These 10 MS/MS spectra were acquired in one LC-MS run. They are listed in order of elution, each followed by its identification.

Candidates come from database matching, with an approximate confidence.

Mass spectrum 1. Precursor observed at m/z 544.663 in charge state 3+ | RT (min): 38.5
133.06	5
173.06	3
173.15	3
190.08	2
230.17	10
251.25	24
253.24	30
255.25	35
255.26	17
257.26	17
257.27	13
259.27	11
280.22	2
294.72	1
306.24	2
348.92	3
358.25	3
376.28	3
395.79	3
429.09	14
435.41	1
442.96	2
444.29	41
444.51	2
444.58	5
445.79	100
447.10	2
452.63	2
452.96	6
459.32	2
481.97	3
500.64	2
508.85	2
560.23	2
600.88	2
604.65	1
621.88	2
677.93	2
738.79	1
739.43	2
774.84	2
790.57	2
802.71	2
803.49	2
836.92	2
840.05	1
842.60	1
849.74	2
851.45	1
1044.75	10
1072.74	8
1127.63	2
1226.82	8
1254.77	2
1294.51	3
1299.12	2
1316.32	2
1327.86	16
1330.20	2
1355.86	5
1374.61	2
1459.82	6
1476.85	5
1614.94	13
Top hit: [+229.1629]-K[+229.1629]K[+229.1629]QPGESGN (90%)
Ion assignments: 133.06 y1 +N, 190.08 y2 +G, 560.23 y6, 1072.74 b3 +[+229.1629]-K[+229.1629]K[+229.1629]Q, 1226.82 b5 +PG, 1355.86 b6 +E, 173.06 y2-NH3, 1044.75 a3, 1327.86 a6, 230.17 intact tag

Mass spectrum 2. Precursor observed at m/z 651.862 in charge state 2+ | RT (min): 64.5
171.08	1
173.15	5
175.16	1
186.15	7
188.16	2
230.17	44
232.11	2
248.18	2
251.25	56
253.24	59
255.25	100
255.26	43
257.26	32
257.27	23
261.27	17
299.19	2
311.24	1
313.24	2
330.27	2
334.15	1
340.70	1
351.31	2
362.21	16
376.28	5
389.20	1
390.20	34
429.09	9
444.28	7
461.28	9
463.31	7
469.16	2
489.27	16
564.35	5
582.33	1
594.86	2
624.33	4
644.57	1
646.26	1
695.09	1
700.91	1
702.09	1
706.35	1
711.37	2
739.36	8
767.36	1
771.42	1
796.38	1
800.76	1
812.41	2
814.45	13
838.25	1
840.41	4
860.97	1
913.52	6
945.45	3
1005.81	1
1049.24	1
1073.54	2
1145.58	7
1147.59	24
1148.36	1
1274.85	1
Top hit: [+229.1629]-C[+57.0215]VYSTSK[+229.1629] (95%)
Ion assignments: 376.28 y1 +K[+229.1629], 463.31 y2 +S, 564.35 y3 +T, 814.45 y5 +YS, 913.52 y6 +V, 390.20 b1 +[+229.1629]-C[+57.0215], 489.27 b2 +V, 739.36 b4 +YS, 840.41 b5 +T, 362.21 a1, 461.28 a2, 624.33 a3, 711.37 a4, 812.41 a5, 230.17 intact tag

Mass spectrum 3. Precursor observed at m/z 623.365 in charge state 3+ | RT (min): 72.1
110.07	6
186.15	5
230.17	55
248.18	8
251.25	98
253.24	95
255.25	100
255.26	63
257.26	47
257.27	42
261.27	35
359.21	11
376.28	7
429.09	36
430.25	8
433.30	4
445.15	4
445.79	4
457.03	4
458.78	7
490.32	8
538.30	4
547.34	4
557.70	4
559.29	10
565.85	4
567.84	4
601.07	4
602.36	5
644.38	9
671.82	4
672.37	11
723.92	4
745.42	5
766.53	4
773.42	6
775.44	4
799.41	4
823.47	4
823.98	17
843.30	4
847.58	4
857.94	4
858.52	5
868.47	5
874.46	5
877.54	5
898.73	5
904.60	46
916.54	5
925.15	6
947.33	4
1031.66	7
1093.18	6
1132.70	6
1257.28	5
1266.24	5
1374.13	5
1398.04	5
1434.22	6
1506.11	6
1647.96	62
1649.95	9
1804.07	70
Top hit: [+229.1629]-EAEITTM[+15.9949]GGK[+229.1629]K[+229.1629] (90%)
Ion assignments: 376.28 y1 +K[+229.1629], 847.58 y4 +GGK[+229.1629], 359.21 b1 +[+229.1629]-E, 430.25 b2 +A, 559.29 b3 +E, 672.37 b4 +I, 773.42 b5 +T, 874.46 b6 +T, 1031.66 y6-CH4SO, 644.38 a4, 230.17 intact tag

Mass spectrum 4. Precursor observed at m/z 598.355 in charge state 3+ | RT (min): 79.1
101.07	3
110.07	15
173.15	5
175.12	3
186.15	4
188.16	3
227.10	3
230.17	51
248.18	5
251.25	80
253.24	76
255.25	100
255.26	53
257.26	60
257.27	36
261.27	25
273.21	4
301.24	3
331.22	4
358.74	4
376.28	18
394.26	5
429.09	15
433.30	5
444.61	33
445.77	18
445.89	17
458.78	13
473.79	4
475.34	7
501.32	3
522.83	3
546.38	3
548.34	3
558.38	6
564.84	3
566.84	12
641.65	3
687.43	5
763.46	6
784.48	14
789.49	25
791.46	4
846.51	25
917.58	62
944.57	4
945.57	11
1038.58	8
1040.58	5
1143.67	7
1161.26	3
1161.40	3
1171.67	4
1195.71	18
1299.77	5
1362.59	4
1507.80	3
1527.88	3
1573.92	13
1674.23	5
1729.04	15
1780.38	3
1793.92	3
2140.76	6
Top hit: [+229.1629]-SK[+229.1629]DGVPEM[+15.9949]VK[+229.1629] (90%)
Ion assignments: 376.28 y1 +K[+229.1629], 475.34 y2 +V, 789.49 b3 +[+229.1629]-SK[+229.1629]D, 846.51 b4 +G, 945.57 b5 +V, 1171.67 b7 +PE, 558.38 y3-CH4SO, 687.43 y4-CH4SO, 784.48 y5-CH4SO, 917.58 a5, 1143.67 a7, 230.17 intact tag

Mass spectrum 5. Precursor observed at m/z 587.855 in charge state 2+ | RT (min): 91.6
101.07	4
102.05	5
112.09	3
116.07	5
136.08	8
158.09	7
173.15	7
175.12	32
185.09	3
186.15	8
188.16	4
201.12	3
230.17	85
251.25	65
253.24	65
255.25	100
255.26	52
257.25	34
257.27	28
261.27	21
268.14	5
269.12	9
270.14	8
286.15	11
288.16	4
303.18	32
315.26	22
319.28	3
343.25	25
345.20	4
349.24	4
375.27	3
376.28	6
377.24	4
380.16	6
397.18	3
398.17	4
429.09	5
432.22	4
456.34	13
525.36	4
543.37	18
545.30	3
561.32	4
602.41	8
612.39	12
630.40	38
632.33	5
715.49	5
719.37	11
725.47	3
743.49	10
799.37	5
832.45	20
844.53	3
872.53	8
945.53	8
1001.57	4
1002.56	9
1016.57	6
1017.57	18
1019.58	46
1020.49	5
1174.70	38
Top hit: [+229.1629]-IISSIEQR (99%)
Ion assignments: 175.12 y1 +R, 303.18 y2 +Q, 432.22 y3 +E, 545.30 y4 +I, 632.33 y5 +S, 719.37 y6 +S, 832.45 y7 +I, 343.25 b1 +[+229.1629]-I, 456.34 b2 +I, 543.37 b3 +S, 630.40 b4 +S, 743.49 b5 +I, 872.53 b6 +E, 158.09 y1-NH3, 286.15 y2-NH3, 525.36 b3-H2O, 612.39 b4-H2O, 725.47 b5-H2O, 315.26 a1, 602.41 a4, 715.49 a5, 844.53 a6, 1174.70 p, 270.14 internal ISS-H2O, 288.16 internal ISS, 101.07 imm(Q), 102.05 imm(E), 112.09 imm(R-NH3), 230.17 intact tag

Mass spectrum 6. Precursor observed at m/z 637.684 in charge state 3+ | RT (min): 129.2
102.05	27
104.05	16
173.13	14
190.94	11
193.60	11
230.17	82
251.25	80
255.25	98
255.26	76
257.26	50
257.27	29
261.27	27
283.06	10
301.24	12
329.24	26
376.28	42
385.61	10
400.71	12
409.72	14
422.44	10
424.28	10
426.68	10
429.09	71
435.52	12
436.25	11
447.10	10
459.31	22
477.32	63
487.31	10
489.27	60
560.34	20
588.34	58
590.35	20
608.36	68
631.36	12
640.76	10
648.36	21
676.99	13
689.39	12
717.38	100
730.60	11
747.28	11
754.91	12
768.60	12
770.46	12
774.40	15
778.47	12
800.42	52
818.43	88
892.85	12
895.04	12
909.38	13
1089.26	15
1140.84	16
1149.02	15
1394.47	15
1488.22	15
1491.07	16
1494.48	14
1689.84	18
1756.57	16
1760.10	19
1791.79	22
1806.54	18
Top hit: [+229.1629]-VC[+57.0215]VETVESGLMTK[+229.1629] (99%)
Ion assignments: 376.28 y1 +K[+229.1629], 477.32 y2 +T, 608.36 y3 +M, 778.47 y5 +GL, 329.24 b1 +[+229.1629]-V, 489.27 b2 +C[+57.0215], 588.34 b3 +V, 717.38 b4 +E, 818.43 b5 +T, 459.31 y2-H2O, 590.35 y3-H2O, 800.42 b5-H2O, 301.24 a1, 560.34 a3, 689.39 a4, 102.05 imm(E), 104.05 imm(M), 230.17 intact tag

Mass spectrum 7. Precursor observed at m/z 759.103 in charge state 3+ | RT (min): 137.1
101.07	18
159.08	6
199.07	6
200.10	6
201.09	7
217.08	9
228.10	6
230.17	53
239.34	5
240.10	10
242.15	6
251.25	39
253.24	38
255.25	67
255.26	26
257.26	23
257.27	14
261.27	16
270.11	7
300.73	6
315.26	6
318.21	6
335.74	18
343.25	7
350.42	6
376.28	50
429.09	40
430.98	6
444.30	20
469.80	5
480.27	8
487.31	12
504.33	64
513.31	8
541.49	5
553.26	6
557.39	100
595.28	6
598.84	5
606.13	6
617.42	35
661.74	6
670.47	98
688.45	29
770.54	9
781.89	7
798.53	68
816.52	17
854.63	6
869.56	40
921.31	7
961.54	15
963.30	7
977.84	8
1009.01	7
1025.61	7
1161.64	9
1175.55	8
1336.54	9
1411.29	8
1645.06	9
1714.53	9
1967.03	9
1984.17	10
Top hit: [+229.1629]-LTLLQASSAESEQALQK[+229.1629] (99%)
Ion assignments: 376.28 y1 +K[+229.1629], 504.33 y2 +Q, 617.42 y3 +L, 688.45 y4 +A, 816.52 y5 +Q, 1161.64 y8 +ESE, 343.25 b1 +[+229.1629]-L, 444.30 b2 +T, 557.39 b3 +L, 670.47 b4 +L, 798.53 b5 +Q, 869.56 b6 +A, 487.31 y2-NH3, 1025.61 b8-H2O, 315.26 a1, 770.54 a5, 159.08 internal AS, 199.07 internal ES-H2O, 200.10 internal QA, 201.09 internal AE, 217.08 internal ES, 242.15 internal LQ, 101.07 imm(Q), 230.17 intact tag

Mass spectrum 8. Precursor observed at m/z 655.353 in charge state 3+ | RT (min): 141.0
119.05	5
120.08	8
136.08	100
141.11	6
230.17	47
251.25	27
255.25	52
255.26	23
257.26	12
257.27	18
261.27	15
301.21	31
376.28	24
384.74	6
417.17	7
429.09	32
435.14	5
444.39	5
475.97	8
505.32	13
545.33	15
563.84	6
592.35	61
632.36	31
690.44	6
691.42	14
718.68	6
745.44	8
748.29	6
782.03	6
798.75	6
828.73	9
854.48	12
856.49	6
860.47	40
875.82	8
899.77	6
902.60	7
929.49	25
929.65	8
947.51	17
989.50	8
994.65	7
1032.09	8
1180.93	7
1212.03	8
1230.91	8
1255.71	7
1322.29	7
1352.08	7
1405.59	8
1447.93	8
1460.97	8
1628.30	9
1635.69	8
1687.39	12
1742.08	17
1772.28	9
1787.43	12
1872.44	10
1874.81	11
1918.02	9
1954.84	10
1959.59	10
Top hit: [+229.1629]-APFSLDSYYVSEK[+229.1629] (99%)
Ion assignments: 376.28 y1 +K[+229.1629], 505.32 y2 +E, 592.35 y3 +S, 691.42 y4 +V, 854.48 y5 +Y, 301.21 b1 +[+229.1629]-A, 545.33 b3 +PF, 632.36 b4 +S, 745.44 b5 +L, 860.47 b6 +D, 947.51 b7 +S, 929.49 b7-H2O, 120.08 imm(F), 136.08 imm(Y), 230.17 intact tag

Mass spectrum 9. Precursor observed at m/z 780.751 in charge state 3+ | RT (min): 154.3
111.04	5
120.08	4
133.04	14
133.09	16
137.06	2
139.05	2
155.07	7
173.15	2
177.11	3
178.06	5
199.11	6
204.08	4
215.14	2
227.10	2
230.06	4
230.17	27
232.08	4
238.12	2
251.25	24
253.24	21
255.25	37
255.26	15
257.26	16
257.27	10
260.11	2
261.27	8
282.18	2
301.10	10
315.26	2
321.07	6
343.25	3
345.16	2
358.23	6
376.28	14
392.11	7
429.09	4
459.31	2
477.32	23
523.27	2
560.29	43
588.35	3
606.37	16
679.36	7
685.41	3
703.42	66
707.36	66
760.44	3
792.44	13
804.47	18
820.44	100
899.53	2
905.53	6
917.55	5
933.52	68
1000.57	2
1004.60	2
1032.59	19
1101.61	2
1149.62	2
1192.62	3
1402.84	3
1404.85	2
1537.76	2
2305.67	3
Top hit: [+229.1629]-QSDFLLVC[+57.0215]C[+57.0215]ALTPETK[+229.1629] (99%)
Ion assignments: 376.28 y1 +K[+229.1629], 477.32 y2 +T, 606.37 y3 +E, 703.42 y4 +P, 804.47 y5 +T, 917.55 y6 +L, 358.23 b1 +[+229.1629]-Q, 560.29 b3 +SD, 707.36 b4 +F, 820.44 b5 +L, 933.52 b6 +L, 1032.59 b7 +V, 1192.62 b8 +C[+57.0215], 459.31 y2-H2O, 588.35 y3-H2O, 685.41 y4-H2O, 899.53 y6-H2O, 679.36 a4, 792.44 a5, 905.53 a6, 1004.60 a7, 199.11 internal TP, 204.08 internal C[+57.0215]A-CO, 215.14 internal LT, 227.10 internal PE, 232.08 internal C[+57.0215]A, 260.11 internal VC[+57.0215], 321.07 internal C[+57.0215]C[+57.0215], 345.16 internal C[+57.0215]AL, 392.11 internal C[+57.0215]C[+57.0215]A, 120.08 imm(F), 133.04 imm(C(cam)), 230.17 intact tag

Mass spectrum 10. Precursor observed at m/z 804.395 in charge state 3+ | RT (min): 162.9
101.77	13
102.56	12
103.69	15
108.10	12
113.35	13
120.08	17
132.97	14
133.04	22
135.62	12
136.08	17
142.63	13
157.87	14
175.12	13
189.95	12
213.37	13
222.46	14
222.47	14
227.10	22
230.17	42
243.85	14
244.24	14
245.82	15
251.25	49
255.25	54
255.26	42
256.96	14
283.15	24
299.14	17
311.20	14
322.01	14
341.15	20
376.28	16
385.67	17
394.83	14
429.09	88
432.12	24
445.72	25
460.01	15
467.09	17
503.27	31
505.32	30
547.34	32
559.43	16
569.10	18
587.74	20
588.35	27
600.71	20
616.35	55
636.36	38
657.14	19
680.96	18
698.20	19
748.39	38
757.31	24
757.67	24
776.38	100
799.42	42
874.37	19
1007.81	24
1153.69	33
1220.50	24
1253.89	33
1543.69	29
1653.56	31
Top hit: [+229.1629]-EGSLC[+57.0215]PENVFYSYMEK[+229.1629] (90%)
Ion assignments: 376.28 y1 +K[+229.1629], 505.32 y2 +E, 636.36 y3 +M, 799.42 y4 +Y, 503.27 b3 +[+229.1629]-EGS, 616.35 b4 +L, 776.38 b5 +C[+57.0215], 588.35 a4, 748.39 a5, 341.15 internal PEN, 120.08 imm(F), 133.04 imm(C(cam)), 136.08 imm(Y), 230.17 intact tag

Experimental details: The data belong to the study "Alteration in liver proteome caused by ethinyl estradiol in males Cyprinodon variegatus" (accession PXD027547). Sample source (organism): Cyprinodon variegatus. Sample conditions: run type: fraction series; material: liver; sex: male; TMT mix: 5 ethinyl estradiol 100 ng/L pools and 5 solvent control (DMSO) pools; time: 7 days exposure. Proteins were cut into peptides with trypsin. Data were collected on LTQ Orbitrap Elite.